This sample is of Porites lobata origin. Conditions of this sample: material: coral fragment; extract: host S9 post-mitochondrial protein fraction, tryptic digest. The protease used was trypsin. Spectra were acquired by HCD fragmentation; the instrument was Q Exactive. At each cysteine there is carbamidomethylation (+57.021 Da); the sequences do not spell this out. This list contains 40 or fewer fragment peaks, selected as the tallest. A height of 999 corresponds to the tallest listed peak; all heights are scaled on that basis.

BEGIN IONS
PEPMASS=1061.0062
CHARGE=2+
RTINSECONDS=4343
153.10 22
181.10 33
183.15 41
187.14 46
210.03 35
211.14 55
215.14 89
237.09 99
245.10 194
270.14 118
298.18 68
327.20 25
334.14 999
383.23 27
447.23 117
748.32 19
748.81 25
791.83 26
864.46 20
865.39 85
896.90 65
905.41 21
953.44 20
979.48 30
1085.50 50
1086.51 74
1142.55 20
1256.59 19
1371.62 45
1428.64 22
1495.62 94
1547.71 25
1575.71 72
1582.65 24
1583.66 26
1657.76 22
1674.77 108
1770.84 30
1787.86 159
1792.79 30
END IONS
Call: VNLIGEHTDYNDGFVLPM(ox)A, 95%
Modified residues: oxidation on M18
Chemical formula: C94H141N23O31S
Monoisotopic mass: 2119.9885 Da
Precursor error: +4.4 ppm
Explained intensity: 72%
Cleavages seen: 11 of 18
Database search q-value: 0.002
Protein match: Galactokinase (PLOB_00005514, A0ABN8QF69)
Taxon: Porites lobata
Termini: one end was not made by the enzyme
Stretches of unproven order: V1-L3, I4-T8, M18-A19
What each peak is:
internal LP-CO	183.15
internal LP	211.14
y2	237.09
internal PM(ox)	245.10
y3-CH4SO	270.14
b3	327.20
y3	334.14
y4-CH4SO	383.23
y4	447.23
b8	864.46
b9	979.48
b10	1142.55
b11	1256.59
b12	1371.62
b13	1428.64
a14	1547.71
b14	1575.71
b15-NH3	1657.76
b15	1674.77
b16-NH3	1770.84
b16	1787.86